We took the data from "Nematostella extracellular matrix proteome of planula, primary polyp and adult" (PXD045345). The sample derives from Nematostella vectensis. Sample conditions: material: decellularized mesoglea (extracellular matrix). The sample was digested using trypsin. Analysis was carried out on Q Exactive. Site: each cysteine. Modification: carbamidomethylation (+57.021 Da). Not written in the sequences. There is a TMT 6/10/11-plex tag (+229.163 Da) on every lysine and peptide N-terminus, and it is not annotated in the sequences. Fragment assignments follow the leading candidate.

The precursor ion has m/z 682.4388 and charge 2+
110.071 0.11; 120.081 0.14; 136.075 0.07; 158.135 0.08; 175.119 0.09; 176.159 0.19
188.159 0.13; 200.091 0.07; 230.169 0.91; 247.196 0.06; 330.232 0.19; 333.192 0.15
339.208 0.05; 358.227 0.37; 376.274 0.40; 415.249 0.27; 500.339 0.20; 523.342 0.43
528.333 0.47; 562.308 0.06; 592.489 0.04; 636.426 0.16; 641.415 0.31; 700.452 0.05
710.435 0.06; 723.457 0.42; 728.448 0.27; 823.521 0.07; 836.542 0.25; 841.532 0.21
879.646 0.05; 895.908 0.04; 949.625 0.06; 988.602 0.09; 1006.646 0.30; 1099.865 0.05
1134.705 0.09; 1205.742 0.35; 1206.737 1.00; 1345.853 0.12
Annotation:
* 120.081 = imm F
* 230.169 = intact tag
* 330.232 = a(1)+
* 358.227 = b(1)+
* 376.274 = y(1)+
* 415.249 = b(2)+
* 500.339 = a(3)+
* 523.342 = y(2)+
* 528.333 = b(3)+
* 636.426 = y(3)+
* 641.415 = b(4)+
* 700.452 = a(5)+
* 710.435 = b(5)-H2O+
* 723.457 = y(4)+
* 728.448 = b(5)+
* 823.521 = b(6)-H2O+
* 836.542 = y(5)+
* 841.532 = b(6)+
* 949.625 = y(6)+
* 988.602 = b(7)+
* 1006.646 = y(7)+
Proposed sequence: QGLLSIFK, near certain
Modified residues: only the fixed ones
Chemical formula: C59[13C]8H112N12[15N]2O15
Calculated mass: 1362.8641 Da
Precursor mass error: -0.7 ppm
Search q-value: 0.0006
Protein match: Armadillo segment polarity protein (NEMVEDRAFT_v1g121854, A7SKL8)
Protein positions: 212-219
Organism: Nematostella vectensis